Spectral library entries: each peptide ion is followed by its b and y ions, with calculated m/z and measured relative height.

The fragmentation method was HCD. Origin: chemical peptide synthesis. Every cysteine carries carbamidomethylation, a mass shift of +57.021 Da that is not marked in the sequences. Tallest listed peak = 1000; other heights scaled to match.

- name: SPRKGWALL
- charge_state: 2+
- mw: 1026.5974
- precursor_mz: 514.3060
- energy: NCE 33
       m/e  intensity Annotation
   132.102        134        y1+
   185.092         23        b2+
   245.186        360        y2+
   316.223         12        y3+
   341.193         56        b3+
   356.698        119       b6++
   392.217        551       b7++
   448.759       1000       b8++
   469.288         76        b4+
   470.790         44       y8++
   526.310         68        b5+
   687.419         21        y6+
   712.389        327        b6+
   783.426        719        b7+
   843.520         25        y7+
   896.510        162        b8+

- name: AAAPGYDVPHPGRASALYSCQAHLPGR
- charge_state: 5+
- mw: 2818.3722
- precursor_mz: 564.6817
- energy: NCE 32
       m/e  intensity Annotation
   143.081       1000        b2+
   165.100         24       y3++
   175.119        152        y1+
   214.119        235        b3+
   232.140         41        y2+
   290.172        133       y5++
   311.171         22        b4+
   325.690         40       y6++
   329.193        602        y3+
   389.720         21       y7++
   442.277        276        y4+
   469.735         56       y8++
   513.251        120       y9++
   579.336        282        y5+
   581.962         31     y16+++
   594.783         62      y10++
   614.313        874     y17+++
   651.325         80      y11++
   659.999        193     y18+++
   681.323         31     b20+++
   692.350        861     y19+++
   725.373        193     y20+++
   763.715        158     y21+++
   778.432         68        y7+
   793.375         55     b23+++
   818.069         72     y22+++
   837.077        117     y23+++
   920.965        254      y17++
  1025.495         52        y9+
  1038.021        134      y19++

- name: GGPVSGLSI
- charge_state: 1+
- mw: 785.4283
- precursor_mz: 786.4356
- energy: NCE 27
       m/e  intensity Annotation
   132.102          2        y1+
   212.103        238        b3+
   219.134        212        y2+
   311.171        285        b4+
   332.218         34        y3+
   389.239         22        y4+
   398.203        422        b5+
   455.225        344        b6+
   476.271        324        y5+
   568.309       1000        b7+
   575.340          7        y6+
   655.341        361        b8+
   672.393        273        y7+
   729.414          8        y8+

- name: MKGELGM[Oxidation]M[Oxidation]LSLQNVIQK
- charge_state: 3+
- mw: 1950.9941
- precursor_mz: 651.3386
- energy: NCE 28
       m/e  intensity Annotation
   147.113        386        y1+
   244.166         26       y4++
   260.143        187        b2+
   275.171        261        y2+
   365.216         29       y6++
   382.177        224       b7++
   388.255        323        y3+
   421.758         86       y7++
   446.207        202        b4+
   455.695        305       b8++
   487.324         99        y4+
   512.237         90       b9++
   555.753        206      b10++
   601.367        349        y5+
   616.312        111        b6+
   676.325         71      b12++
   729.425        651        y6+
   733.346        109      b13++
   753.905         31      y13++
   763.348        214        b7+
   782.880         94      b14++
   839.422         71      b15++
   842.509        593        y7+
   903.452         39      b16++
   910.383        280        b8+
   929.541       1000        y8+
  1023.467         70        b9+
  1042.625        190        y9+
  1110.499        118       b10+

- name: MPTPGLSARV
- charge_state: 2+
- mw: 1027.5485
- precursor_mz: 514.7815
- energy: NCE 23
       m/e  intensity Annotation
   118.086         15        y1+
   229.101        131        b2+
   330.148        485        b3+
   345.224          8        y3+
   350.211        251       y7++
   400.735        314       y8++
   432.257         49        y4+
   449.261        363       y9++
   456.242         21       b9++
   545.341         31        y5+
   597.307         17        b6+
   602.362         78        y6+
   699.415       1000        y7+
   800.462        285        y8+
   897.515        223        y9+